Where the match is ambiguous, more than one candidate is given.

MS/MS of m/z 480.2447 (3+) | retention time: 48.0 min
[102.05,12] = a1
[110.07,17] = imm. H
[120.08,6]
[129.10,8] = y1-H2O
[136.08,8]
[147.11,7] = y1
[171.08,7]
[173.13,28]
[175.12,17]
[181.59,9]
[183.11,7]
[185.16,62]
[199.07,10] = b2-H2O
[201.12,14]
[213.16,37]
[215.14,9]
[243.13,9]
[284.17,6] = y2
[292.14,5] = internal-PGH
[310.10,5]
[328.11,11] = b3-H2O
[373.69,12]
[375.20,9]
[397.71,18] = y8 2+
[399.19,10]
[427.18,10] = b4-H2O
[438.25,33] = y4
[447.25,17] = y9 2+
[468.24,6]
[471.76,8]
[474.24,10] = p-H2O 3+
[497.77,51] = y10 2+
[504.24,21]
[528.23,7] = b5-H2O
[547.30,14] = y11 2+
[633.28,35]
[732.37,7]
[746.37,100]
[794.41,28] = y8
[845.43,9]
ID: ESEVTVGGLEPGHK
Reliability: 99%
Molecular formula: C61H99N17O23
Calculated monoisotopic mass: 1437.7100 Da
Precursor error: +1.6 ppm
Share of listed intensity explained: 38%
Cleavages seen: 7 of 13
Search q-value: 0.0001
Species: Homo sapiens
Neutral mass: 1437.712 Da
Likely also present: LVIEEAER (2+, m/z 479.76): y1 = 175.12 | b2 = 213.16 | y3 = 375.20 | y4 = 504.24 | y5 = 633.28 | y6 = 746.37 | y7 = 845.43

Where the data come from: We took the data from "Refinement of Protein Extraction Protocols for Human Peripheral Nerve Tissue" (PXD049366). Derived from Homo sapiens. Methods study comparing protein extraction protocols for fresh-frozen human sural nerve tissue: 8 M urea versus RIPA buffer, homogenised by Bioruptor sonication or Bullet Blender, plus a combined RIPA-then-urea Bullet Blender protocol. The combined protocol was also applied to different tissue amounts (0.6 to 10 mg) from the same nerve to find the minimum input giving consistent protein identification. Tissue lysed in 8 M urea and/or RIPA buffer (Bioruptor or Bullet Blender), reduced with DTT, alkylated with IAA, ethanol precipitated, Lys-C/trypsin digested; nanoLC C18 on Orbitrap Eclipse, positive DDA, HCD. Recorded for this sample: material: sural nerve tissue, fresh frozen; extract: RIPA buffer then 8 M urea, Bullet Blender; dose: 10000 µg tissue. Peptides were produced with trypsin as the protease. MS2 spectra: HCD, acquired on Orbitrap Eclipse.